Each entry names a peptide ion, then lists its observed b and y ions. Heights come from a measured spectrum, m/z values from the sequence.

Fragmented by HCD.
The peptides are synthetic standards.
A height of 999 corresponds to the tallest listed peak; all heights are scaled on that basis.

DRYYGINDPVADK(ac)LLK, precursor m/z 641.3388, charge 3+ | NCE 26
147.113 80 y(1)
260.197 60 y(2)
272.135 30 b(2)
328.145 10 b(5)²⁺
365.229 40 y(6)²⁺
373.281 30 y(3)
384.687 40 b(6)²⁺
435.199 40 b(3)
441.709 30 b(7)²⁺
463.289 999 y(8)²⁺
499.222 230 b(8)²⁺
520.803 90 y(9)²⁺
543.386 80 y(4)
547.749 160 b(9)²⁺
577.824 20 y(10)²⁺
597.283 20 b(10)²⁺
598.262 180 b(4)
655.283 380 b(5)
658.413 210 y(5)
729.451 889 y(6)
768.367 519 b(6)
775.368 30 b(13)²⁺
828.519 310 y(7)
882.410 220 b(7)
925.572 729 y(8)
997.437 719 b(8)
1040.599 120 y(9)
1154.642 40 y(10)
1193.559 20 b(10)

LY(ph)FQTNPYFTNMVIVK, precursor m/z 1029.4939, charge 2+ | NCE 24
147.113 50 y(1)
246.181 50 y(2)
357.121 210 b(2)
359.265 110 y(3)
458.334 20 y(4)
504.189 140 b(3)
632.248 200 b(4)
703.417 30 y(6)
733.296 100 b(5)
804.465 100 y(7)
847.339 170 b(6)
851.437 100 y(14)²⁺
951.533 110 y(8)
1114.597 20 y(9)
1211.649 999 y(10)
1325.692 250 y(11)
1426.740 140 y(12)
1554.798 30 y(13)
1701.867 30 y(14)

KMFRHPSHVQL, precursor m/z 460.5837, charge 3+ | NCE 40
132.102 519 y(1)
260.160 93 y(2)
350.689 120 b(5)²⁺
399.216 107 b(6)²⁺
407.211 40 b(3)
442.732 266 b(7)²⁺
511.261 999 b(8)²⁺
560.795 240 b(9)²⁺
563.312 200 b(4)
624.825 27 b(10)²⁺
626.324 40 y(10)²⁺
680.373 13 y(6)
700.371 266 b(5)
797.424 27 b(6)
884.456 120 b(7)
1021.515 40 b(8)

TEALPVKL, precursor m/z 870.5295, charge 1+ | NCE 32
231.098 250 b(2)
260.197 589 y(2)
302.135 729 b(3)
359.265 50 y(3)
415.219 120 b(4)
456.318 999 y(4)
512.271 80 b(5)
569.402 90 y(5)
611.340 50 b(6)
640.439 60 y(6)
739.435 10 b(7)